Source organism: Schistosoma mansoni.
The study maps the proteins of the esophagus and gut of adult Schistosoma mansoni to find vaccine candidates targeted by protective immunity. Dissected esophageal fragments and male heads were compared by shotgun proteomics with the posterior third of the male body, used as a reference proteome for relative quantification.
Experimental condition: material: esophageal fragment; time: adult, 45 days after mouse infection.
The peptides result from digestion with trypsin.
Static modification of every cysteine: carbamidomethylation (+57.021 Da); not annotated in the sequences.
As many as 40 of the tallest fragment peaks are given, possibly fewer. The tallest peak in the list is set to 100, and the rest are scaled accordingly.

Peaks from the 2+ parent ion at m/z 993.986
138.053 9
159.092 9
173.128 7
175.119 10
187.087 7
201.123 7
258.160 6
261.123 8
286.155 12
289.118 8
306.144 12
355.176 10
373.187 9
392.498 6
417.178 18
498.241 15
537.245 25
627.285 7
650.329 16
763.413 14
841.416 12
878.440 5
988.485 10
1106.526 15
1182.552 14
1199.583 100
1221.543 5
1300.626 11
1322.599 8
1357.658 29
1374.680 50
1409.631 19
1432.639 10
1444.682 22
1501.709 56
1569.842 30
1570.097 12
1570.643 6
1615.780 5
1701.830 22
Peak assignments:
1199.583  y10
1501.709  y14
1357.658  y12
1701.830  y16
1444.682  y13
498.241  y4
1182.552  y10-NH3
841.416  y7
286.155  b2
1300.626  y11
175.119  y1
988.485  y8
355.176  b3-H2O
159.092  imm(W)
373.187  b3
201.123  internal SL
173.128  internal SL-CO
627.285  y5
258.160  a2
Plausible peptides:
- VWSLGSGTPNFTLEGHER | high
Formula: C88H131N25O28
Calculated mass: 1985.9595 Da
Intensity explained: 56%
Bonds covered: 12 of 17
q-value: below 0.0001